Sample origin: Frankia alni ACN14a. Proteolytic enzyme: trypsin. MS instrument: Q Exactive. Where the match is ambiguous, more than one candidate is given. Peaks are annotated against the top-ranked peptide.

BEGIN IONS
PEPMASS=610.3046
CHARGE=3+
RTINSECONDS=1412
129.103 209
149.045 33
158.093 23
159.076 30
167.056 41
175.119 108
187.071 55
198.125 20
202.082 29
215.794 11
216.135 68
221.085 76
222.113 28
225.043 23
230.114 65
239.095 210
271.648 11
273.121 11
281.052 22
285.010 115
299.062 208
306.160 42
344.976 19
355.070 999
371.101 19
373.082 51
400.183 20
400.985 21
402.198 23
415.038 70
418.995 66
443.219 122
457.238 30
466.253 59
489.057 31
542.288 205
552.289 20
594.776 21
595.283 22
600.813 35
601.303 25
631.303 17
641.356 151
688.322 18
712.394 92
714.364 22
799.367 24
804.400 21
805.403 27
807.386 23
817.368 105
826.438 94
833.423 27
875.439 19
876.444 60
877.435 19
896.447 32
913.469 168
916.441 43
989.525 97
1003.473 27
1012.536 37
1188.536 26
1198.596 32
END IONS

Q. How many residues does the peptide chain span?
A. 18 residues.

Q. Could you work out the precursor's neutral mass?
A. First m/z − 1.00728, then × 3: 1827.892 Da.

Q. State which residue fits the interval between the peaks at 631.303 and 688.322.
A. The spacing of 57.019 matches glycine (G), whose residue mass is 57.021.

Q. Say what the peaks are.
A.
175.12: y1
306.16: y2
443.22: y3
222.11: y3²⁺
542.29: y4
271.65: y4²⁺
641.36: y5
712.39: y6
826.44: y7
913.47: y8
457.24: y8²⁺
1012.54: y9
1198.60: y11
714.36: y14²⁺
807.39: y16²⁺
216.14: b2
402.20: b4
631.30: b7
688.32: b8
817.37: b9
916.44: b10
1003.47: b11
594.78: b13²⁺
158.09: y1-NH3
896.45: y8-NH3
198.13: b2-H2O
799.37: b9-H2O
400.18: b9-H2O²⁺
230.11: int AGT
273.12: int SNA
595.28: b13²⁺ isotope

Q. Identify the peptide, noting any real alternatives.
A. SKGEAGTGEVSNAVVHMR (0.99)

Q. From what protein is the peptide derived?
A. Pyridoxal 5'-phosphate synthase subunit PdxS (pdx1, Q0RNV1), residues 164 to 181.

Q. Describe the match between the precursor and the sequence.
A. Since the calculated m/z is 610.3039, the error works out to +1.2 ppm.

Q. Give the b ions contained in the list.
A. b2, b4, b7, b8, b9, b10, b11 and b13.